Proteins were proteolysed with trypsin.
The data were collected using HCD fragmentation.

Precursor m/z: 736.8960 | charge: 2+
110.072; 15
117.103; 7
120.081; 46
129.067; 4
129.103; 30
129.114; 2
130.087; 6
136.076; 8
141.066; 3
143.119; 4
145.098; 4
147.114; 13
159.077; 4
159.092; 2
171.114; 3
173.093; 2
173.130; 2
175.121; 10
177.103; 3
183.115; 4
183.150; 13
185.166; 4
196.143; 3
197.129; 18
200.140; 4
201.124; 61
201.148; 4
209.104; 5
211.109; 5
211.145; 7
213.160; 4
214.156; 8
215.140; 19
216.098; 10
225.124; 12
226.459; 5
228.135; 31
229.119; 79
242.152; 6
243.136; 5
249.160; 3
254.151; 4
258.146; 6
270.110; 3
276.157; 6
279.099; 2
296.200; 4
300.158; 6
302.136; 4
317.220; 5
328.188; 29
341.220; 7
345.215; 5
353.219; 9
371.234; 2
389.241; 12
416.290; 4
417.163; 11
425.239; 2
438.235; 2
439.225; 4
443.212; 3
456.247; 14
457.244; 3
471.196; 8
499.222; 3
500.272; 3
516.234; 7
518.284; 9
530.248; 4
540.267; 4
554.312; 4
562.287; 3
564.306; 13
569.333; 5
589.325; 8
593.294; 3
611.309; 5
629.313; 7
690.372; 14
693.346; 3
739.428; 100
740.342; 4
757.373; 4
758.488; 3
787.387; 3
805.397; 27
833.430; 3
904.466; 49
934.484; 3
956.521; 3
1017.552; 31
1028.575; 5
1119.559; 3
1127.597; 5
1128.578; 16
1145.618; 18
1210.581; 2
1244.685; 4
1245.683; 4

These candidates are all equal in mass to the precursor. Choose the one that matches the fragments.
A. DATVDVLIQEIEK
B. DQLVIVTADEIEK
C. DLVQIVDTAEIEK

Candidate C, DLVQIVDTAEIEK. The b and y ions that match come to 4 for A, 9 for B and 15 for C.

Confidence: 99%
Peak assignments:
  129.103 y_1-H2O
  130.087 y_1-NH3
  145.098 TA-CO internal
  147.114 y_1
  173.093 TA internal
  185.166 LV-CO internal
  200.140 VQ-CO internal
  201.124 a_2
  211.109 b_2-H2O
  213.160 LV internal
  214.156 QI-CO internal
  215.140 EI-CO internal
  225.124 EI-H2O internal
  228.135 VQ internal
  229.119 b_2
  242.152 QI internal
  243.136 EI internal
  258.146 y_2-H2O
  276.157 y_2
  302.136 TAE internal
  328.188 b_3
  341.220 LVQ internal
  371.234 y_3-H2O
  389.241 y_3
  417.163 DTAE internal
  438.235 b_4-H2O
  439.225 b_4-NH3
  456.247 b_4
  500.272 y_4-H2O
  518.284 y_4
  564.306 y_10-H2O++
  569.333 b_5
  589.325 y_5
  690.372 y_6
  787.387 y_7-H2O
  805.397 y_7
  904.466 y_8
  1017.552 y_9
  1127.597 y_10-H2O
  1128.578 y_10-NH3
  1145.618 y_10
  1244.685 y_11
  1245.683 y_11 13C